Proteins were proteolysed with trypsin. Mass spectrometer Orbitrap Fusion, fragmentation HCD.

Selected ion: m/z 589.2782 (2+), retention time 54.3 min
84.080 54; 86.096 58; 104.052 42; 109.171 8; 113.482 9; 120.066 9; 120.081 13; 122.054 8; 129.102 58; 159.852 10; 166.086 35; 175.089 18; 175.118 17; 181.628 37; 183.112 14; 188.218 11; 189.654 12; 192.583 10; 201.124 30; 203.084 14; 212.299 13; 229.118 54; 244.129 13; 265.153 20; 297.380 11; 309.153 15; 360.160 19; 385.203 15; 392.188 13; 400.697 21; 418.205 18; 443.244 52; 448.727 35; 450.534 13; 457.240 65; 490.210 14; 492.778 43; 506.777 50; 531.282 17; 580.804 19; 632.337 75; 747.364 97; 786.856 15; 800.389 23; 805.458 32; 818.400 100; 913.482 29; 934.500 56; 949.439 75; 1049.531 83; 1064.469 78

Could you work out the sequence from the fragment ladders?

Charge 2+ and m/z 589.2782 put the neutral mass of the precursor at 1176.542 Da.

y-ion series, C-terminus onward, starting at 19.018 (water plus a proton):
y1 175.118: +156.100 = R
y3 418.205: +243.087 = a gap that fits D + Q, or E + N, or G + W (order open)
y5 632.337: +214.132 = a gap that fits L/I + T (order open)
y6 747.364: +115.027 = D
y7 818.400: +71.036 = A
y8 949.439: +131.039 = M
y9 1064.469: +115.030 = D
From the last y ion to the whole peptide (MH+): 113.08 = L/I

b fragments, read from the N-terminus, starting with one proton (1.007):
b2 229.118: +228.111 = a gap that fits D + L/I, or E + V, or M + P (order open)
b3 360.160: +131.042 = M

That gives LDMAD<214.132><243.087>R; these steps do not settle the rest. L = Leu or Ile.

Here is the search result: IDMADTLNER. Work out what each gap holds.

TL accounts for the 214.132 gap (calc. 214.132).
NE accounts for the 243.087 gap (calc. 243.086).
Whole peptide: calculated 1176.544 Da, measured 1176.542.

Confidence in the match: 0.99
Ion assignments: L/I immonium = 86.096 | M immonium = 104.052 | internal-MA-CO = 175.089 | y1 = 175.118 | a2 = 201.124 | internal-MA = 203.084 | b2 = 229.118 | b3 = 360.160 | y7-H2O^2+ = 400.697 | y3 = 418.205 | y5 = 632.337 | y6 = 747.364 | y7-H2O = 800.389 | y7 = 818.400 | y8 = 949.439 | y9 = 1064.469